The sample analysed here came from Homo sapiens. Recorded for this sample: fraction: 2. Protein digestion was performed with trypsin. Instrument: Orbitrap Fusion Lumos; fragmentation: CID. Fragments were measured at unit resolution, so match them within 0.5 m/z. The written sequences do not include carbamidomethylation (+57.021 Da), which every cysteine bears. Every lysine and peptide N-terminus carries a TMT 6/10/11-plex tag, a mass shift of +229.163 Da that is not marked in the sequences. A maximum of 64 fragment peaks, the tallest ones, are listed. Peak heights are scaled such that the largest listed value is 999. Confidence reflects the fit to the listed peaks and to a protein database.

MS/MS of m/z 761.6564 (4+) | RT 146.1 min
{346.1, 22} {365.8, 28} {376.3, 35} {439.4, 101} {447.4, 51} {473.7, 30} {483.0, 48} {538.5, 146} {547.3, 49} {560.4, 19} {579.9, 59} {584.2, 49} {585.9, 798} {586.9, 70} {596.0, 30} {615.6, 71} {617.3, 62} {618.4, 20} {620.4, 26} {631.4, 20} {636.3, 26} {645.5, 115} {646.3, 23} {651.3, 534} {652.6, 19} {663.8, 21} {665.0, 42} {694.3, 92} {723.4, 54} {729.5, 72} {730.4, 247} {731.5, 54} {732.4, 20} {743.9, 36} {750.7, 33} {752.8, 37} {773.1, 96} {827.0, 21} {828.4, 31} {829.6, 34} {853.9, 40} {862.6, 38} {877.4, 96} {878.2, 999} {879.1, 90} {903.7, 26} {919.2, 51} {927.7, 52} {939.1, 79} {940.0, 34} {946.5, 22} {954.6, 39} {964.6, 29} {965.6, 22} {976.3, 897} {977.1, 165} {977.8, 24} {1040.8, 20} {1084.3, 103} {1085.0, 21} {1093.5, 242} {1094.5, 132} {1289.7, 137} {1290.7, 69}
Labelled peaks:
- 376.3: y1
- 665.0: y9 2+
- 729.5: y10 2+
- 773.1: y11 2+
- 829.6: y12 2+
- 878.2: y13 2+
- 585.9: y13 3+
- 927.7: y14 2+
- 976.3: y15 2+
- 651.3: y15 3+
- 1084.3: y17 2+
- 617.3: b4
- 730.4: b5
- 877.4: b6
- 439.4: b6 2+
- 964.6: b7
- 1093.5: b8
- 1289.7: b10
- 946.5: b7-H2O
- 694.3: y16 3+ or b11 2+
- 618.4: b4 isotope
- 731.5: b5 isotope
- 965.6: b7 isotope
- 1094.5: b8 isotope
Top hit: DTGNIFSEPVPLSEVPDYLDHIK (very strong)
PTMs: only the fixed ones; Formula: C133[13C]8H217N29[15N]2O43; Precursor error: +0.3 ppm; Explained intensity: 73%; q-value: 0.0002; Taxon: Homo sapiens